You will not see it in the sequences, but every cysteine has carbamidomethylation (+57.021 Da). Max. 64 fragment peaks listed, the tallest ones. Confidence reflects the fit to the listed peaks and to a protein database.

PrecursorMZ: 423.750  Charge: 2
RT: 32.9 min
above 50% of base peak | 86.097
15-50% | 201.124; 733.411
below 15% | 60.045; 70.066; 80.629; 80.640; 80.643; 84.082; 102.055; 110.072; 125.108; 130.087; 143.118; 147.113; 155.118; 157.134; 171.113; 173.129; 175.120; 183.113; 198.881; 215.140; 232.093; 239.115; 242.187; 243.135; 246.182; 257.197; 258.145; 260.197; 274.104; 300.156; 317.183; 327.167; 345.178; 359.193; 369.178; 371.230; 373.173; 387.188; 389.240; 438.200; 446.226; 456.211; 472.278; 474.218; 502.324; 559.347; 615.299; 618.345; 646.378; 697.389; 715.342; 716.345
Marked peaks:
147.113 y1
260.197 y2
389.240 y3
502.324 y4
559.347 y5
646.378 y6
733.411 y7
201.124 b2
345.178 b4
130.087 y1-NH3
242.187 y2-H2O
371.230 y3-H2O
183.113 b2-H2O
327.167 b4-H2O
173.129 a2
317.183 a4
143.118 int(GI-CO)
171.113 int(GI)
215.140 int(IE-CO)
232.093 int(SSG)
243.135 int(IE)
258.145 int(SGI)
300.156 int(GIE)
387.188 int(SGIE)
60.045 imm. S
84.082 imm. K-NH3
86.097 imm. L/I
102.055 imm. E
Best candidate: LSSGIEIK
ID confidence: high, 99%
PTMs: none
Monoisotopic mass: 845.4858 Da
Measured neutral mass: 845.485 Da

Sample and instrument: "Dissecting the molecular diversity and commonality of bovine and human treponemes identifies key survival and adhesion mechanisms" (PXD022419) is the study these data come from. Recorded for this sample: organism: Treponema phagedenis; material: cell pellet. Digestion of the proteins employed trypsin. MS/MS acquired on Q Exactive.